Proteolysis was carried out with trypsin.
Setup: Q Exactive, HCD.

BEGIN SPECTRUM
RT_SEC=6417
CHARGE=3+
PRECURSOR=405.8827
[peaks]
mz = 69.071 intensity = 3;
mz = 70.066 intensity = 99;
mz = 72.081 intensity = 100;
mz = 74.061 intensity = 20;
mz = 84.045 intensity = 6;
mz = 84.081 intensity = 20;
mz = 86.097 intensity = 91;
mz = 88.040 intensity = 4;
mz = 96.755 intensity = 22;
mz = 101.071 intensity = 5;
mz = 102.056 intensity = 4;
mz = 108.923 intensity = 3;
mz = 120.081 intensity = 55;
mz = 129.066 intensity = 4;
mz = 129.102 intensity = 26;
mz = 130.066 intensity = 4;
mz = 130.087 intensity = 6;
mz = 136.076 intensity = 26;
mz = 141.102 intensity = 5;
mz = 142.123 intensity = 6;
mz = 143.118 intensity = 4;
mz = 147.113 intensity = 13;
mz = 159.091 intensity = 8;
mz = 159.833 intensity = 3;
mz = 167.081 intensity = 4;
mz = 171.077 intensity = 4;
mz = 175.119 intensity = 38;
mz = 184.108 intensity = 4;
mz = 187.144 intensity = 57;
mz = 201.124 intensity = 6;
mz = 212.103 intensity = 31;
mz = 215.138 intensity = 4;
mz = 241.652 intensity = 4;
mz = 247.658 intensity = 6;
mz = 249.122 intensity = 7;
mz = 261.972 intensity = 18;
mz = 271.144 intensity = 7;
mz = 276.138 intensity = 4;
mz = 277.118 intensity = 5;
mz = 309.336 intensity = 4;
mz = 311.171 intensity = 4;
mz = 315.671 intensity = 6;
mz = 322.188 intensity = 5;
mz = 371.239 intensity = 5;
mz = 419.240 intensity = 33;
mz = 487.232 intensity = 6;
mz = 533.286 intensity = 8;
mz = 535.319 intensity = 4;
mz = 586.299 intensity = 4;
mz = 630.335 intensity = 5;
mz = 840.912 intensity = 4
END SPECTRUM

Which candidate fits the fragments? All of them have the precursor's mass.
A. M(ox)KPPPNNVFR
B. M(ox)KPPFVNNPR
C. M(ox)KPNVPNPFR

C

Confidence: 0.99
Ions assigned: 72.08 [Imm-V], 70.07 [Imm-P], 120.08 [Imm-F], 175.12 [y1], 419.24 [y3], 212.10 [internal PN], 84.08 [Imm-K-NH3], 533.29 [y4], 315.67 [y5++], 487.23 [b4], 322.19 [y2], 630.34 [y5], 586.30 [b5], 276.14 [b2], 311.17 [internal PNV], 184.11 [internal PN-CO]